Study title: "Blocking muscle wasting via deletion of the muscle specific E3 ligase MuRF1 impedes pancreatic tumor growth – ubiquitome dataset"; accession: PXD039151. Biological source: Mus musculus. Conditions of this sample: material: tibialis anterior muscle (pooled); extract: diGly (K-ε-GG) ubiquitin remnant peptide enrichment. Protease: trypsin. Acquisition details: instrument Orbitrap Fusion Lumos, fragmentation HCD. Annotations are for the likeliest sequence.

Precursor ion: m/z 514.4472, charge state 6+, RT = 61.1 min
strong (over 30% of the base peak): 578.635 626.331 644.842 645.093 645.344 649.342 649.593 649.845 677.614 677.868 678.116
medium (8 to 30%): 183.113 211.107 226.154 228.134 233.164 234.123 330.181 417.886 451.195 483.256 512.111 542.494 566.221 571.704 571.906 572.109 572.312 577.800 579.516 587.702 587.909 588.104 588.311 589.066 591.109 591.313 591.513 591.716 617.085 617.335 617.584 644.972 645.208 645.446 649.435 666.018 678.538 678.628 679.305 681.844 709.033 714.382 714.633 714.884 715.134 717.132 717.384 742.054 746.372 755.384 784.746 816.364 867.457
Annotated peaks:
  211.107 b2-NH3
  228.134 b2
  417.886 y11^3
  451.195 y4
  483.256 internal PKQE
  566.221 y5
  577.800 y10^2
  578.635 y15^3
  617.335 b5
  626.331 y11^2
  666.018 y17^3
  679.305 y6
  681.844 y12-H2O^2
  709.033 y18^3
  714.884 b12-NH3^2
  742.054 y19^3
  746.372 y13-NH3^2
  784.746 y20^3
  816.364 y7
  867.457 y15^2
Candidate: LNFLEIKVEYVPKQEPPKIHLDC[Carbamidomethyl]SGK
P(correct): 99%
Modifications: carbamidomethylation on C23; Formula: C141H225N35O40S; Calculated mass: 3080.6369 Da; Precursor error: +0.9 ppm; Share of listed intensity explained: 23%; From protein: Myosin-binding protein C, fast-type (Mybpc2, Q5XKE0); Position in protein: 518-543